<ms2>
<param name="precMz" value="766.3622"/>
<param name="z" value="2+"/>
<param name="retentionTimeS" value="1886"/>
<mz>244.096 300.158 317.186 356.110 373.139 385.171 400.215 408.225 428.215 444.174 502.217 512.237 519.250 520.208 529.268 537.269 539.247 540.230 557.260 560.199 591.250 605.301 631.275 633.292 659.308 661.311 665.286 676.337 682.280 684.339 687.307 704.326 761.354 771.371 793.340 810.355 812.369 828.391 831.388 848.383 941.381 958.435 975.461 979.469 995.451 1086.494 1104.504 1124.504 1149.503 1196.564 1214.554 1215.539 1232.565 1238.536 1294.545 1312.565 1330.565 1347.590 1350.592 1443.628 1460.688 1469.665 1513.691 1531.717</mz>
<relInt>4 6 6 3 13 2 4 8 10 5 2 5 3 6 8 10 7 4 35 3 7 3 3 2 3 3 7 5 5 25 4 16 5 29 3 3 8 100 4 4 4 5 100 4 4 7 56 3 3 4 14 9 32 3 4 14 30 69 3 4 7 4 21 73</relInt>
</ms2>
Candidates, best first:
1. AIDQEFGSFENFK | 99%
Modified residues: none; Molecular formula: C70H98N16O23; Theoretical neutral mass: 1530.6991 Da; Mass error: +7.0 ppm; Explained intensity: 83%; Bond coverage: 11 of 12; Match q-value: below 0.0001
Annotated peaks: 408.225: y3; 537.269: y4; 684.339: y5; 771.371: y6; 828.391: y7; 975.461: y8; 1104.504: y9; 1232.565: y10; 1347.590: y11; 1460.688: y12; 300.158: b3; 428.215: b4; 557.260: b5; 704.326: b6; 761.354: b7; 848.383: b8; 995.451: b9; 1124.504: b10; 1238.536: b11; 958.435: y8-NH3; 1086.494: y9-H2O; 1214.554: y10-H2O; 1215.539: y10-NH3; 1330.565: y11-NH3; 539.247: b5-H2O; 540.230: b5-NH3; 687.307: b6-NH3; 529.268: a5; 676.337: a6; 1531.717: precursor; 244.096: DQ internal; 373.139: DQE internal; 520.208: DQEF internal

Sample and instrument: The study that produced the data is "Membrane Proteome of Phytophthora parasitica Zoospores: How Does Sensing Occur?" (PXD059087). The sample under study is from Phytophthora nicotianae. Sample details: material: zoospore flagella membrane fraction; time: zoospore stage; medium: V8 liquid medium, then 2% water agar for 7 days, zoospores released in water; extract: membrane-enriched (Mem-PER), SDS-PAGE gel band in-gel tryptic digest. Proteolysis: trypsin. MS/MS acquired on timsTOF Pro.